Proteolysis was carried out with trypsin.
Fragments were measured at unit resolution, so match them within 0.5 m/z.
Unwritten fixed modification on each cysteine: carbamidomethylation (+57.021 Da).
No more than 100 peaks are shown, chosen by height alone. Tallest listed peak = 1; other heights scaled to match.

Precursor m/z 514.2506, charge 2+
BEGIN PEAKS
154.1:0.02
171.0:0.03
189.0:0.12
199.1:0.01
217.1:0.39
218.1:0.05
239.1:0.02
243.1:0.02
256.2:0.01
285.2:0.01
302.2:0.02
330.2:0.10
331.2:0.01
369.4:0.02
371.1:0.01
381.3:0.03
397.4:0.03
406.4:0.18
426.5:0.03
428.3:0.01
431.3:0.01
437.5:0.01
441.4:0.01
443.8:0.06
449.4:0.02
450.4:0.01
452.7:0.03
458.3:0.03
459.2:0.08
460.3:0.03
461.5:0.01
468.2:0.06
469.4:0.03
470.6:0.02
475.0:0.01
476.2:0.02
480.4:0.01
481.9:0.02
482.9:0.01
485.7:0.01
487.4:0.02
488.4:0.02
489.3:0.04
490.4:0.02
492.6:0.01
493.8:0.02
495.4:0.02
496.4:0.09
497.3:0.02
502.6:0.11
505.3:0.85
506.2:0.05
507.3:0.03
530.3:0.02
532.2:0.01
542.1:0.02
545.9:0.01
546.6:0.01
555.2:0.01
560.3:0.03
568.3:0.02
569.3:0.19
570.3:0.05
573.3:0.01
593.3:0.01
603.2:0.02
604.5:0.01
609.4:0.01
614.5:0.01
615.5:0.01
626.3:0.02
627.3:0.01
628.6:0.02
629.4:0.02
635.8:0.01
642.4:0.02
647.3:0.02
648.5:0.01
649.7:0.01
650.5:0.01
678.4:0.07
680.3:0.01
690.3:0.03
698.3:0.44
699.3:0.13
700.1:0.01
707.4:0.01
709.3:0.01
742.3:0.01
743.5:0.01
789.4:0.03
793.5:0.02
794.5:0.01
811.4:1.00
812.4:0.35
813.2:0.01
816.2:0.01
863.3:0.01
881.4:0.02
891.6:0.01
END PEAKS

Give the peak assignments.
381.3 y3 | 468.2 y4 | 569.3 y5 | 698.3 y6 | 811.4 y7 | 406.4 y7²⁺ | 217.1 b2 | 330.2 b3 | 459.2 b4 | 560.3 b5 | 881.4 b8 | 793.5 y7-H2O | 189.0 a2 | 302.2 a3 | 505.3 parent-H2O²⁺ | 460.3 b4+i | 570.3 y5+i | 699.3 y6+i | 794.5 y7-H2O+i | 812.4 y7+i

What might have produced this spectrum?
SEIETSYAK
Reliability: 99%

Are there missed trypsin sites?
None.

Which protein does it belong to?
Protein kinase C and casein kinase substrate in neurons protein 2 (A0A8W8NFN1), residues 46 to 54; number of other genes with the same peptide: 3.

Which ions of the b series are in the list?
b2, b3, b4, b5 and b8.